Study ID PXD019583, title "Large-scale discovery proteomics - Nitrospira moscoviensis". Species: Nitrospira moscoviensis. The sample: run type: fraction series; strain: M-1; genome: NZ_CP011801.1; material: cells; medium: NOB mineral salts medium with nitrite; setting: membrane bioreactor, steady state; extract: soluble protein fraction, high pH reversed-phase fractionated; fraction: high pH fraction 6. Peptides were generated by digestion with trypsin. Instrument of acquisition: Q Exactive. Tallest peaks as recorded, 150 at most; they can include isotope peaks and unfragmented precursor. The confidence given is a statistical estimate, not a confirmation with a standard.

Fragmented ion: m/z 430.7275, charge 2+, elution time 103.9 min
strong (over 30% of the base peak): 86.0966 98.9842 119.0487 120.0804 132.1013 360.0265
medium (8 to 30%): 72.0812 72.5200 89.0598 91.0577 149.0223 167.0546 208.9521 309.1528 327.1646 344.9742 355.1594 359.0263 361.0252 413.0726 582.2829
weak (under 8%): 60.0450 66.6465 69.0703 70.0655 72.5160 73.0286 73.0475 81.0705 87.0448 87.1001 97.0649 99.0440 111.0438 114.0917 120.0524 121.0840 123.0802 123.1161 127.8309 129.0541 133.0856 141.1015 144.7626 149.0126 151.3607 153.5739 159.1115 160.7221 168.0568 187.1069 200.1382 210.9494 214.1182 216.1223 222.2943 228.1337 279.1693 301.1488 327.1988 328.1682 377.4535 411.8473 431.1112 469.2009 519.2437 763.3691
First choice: [Gln->pyro-Glu]-QGSVNLFI (very high, 99%)
Modified residues: cyclisation to pyroglutamate on the N-terminus | Matched intensity: 38% | Bond coverage: 4 of 7 | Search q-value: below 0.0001 | Protein: Peroxiredoxin family protein (NITMOv2_4518, A0A0K2GJU5) | Residues: 169-176 | Organism: Nitrospira moscoviensis | Residues whose order the peaks leave open: Q1-V4
Matched peaks: 132.10 y1, 279.17 y2, 355.16 b4, 469.20 b5, 582.28 b6, 114.09 y1-H2O, 327.16 a4, 301.15 SVN internal, 327.20 VNL internal, 60.05 imm. S, 72.08 imm. V, 86.10 imm. L/I, 120.08 imm. F, 87.10 imm. L/I M+1, 121.08 imm. F M+1, 328.17 a4 M+1